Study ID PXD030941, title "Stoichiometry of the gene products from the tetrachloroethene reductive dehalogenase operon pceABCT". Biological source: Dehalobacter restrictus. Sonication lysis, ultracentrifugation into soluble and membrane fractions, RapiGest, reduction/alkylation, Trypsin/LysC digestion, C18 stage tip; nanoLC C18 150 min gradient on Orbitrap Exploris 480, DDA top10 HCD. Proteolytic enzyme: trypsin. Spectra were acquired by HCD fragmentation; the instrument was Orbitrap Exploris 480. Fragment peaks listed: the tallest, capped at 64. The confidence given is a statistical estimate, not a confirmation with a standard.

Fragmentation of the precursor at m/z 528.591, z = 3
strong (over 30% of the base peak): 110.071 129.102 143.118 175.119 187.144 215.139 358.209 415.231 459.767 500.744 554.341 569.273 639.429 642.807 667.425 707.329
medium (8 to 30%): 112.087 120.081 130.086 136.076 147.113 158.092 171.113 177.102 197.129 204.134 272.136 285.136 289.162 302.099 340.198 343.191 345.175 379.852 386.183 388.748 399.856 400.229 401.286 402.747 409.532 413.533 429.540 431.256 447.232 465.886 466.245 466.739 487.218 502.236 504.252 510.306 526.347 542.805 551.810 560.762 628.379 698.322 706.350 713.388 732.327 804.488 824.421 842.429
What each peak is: imm(H) = 110.07 | imm(R-17) = 112.09 | imm(F) = 120.08 | a_2 = 143.12 | y_1-17 = 158.09 | b_2 = 171.11 | y_1 = 175.12 | y_5^2 = 343.19 | y_3 = 400.23 | y_8^2 = 500.74 | y_9-17^2 = 560.76 | y_9^2 = 569.27 | y_10^2 = 642.81 | y_11-18^2 = 698.32 | y_11^2 = 707.33
Leading candidate: GIEFHGEEERPQR, near certain
PTMs: none
Formula: C67H102N22O23
Calculated monoisotopic mass: 1582.7488 Da
Intensity explained: 39%
Bonds covered: 7 of 12
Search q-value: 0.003
Specificity: one end was not made by the enzyme
Stretches of unproven order: G1-I2, G6-E8, E9-R10, P11-Q12